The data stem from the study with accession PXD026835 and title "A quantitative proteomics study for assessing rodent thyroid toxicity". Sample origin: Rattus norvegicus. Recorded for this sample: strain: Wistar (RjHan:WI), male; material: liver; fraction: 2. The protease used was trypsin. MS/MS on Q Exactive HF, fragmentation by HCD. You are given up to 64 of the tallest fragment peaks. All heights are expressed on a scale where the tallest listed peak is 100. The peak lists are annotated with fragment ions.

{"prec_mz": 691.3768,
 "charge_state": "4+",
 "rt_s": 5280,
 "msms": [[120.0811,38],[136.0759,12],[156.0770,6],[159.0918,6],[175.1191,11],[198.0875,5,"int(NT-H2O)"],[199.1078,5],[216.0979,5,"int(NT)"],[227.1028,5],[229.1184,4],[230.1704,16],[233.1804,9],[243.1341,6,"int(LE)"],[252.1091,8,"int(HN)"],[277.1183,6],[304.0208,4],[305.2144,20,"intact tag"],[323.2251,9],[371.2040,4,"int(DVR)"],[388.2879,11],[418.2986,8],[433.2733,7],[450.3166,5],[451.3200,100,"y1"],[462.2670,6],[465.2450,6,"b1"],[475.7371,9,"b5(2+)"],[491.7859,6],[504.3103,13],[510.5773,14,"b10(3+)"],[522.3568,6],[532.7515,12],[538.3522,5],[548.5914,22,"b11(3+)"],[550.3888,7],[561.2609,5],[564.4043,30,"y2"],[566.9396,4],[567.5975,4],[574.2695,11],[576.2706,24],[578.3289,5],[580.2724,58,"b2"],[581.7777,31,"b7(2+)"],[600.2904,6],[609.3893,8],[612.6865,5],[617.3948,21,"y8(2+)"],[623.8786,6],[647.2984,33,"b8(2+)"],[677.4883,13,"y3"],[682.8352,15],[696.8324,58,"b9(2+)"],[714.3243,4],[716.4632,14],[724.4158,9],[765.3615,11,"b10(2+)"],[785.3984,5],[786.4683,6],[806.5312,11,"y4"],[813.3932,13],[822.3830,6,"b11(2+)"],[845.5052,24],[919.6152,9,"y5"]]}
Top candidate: (+304.21)-C(+57.02)DVRDPDMVHNTVLELIK(+304.21) 0.99
Formula: C107[13C]14H202N28[15N]4O36S2
Precursor mass error: +1.0 ppm
Matched intensity: 55%
Backbone bonds with an ion: 13 of 17
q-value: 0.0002
Species: Rattus norvegicus